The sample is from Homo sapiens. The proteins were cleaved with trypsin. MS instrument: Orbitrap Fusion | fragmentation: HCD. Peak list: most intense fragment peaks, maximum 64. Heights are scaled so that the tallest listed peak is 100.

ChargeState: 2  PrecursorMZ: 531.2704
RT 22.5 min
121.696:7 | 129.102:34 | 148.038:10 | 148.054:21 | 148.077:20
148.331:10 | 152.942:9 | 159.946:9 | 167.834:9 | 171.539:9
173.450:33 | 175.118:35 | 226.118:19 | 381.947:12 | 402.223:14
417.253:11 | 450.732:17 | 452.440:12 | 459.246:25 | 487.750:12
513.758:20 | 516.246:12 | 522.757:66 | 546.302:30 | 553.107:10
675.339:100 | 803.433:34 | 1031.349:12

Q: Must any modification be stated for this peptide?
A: None.

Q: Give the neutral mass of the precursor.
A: 1060.526 Da = 2 × (m/z − 1.00728).

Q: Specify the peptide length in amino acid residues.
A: Residues: 9.

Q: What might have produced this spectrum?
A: SGNKEENKR
Confidence in the match: 99%
Lower-ranked matches: n/a

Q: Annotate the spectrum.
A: y5 675.339; parent-NH3++ 522.757; y1 175.118; y6 803.433; y4 546.302; y7++ 459.246; y7-NH3++ 450.732; y6++ 402.223; b5 516.246; y8++ 487.750; y3 417.253

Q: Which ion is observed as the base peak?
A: What appears at m/z 675.339 is y5, namely the last 5 residues (EENKR), charge 1+.

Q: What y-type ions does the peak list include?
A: y1, y3, y4, y5, y6, y7 and y8.

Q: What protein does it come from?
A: Dual specificity mitogen-activated protein kinase kinase 7 (MAP2K7, O14733), residues 154 to 162.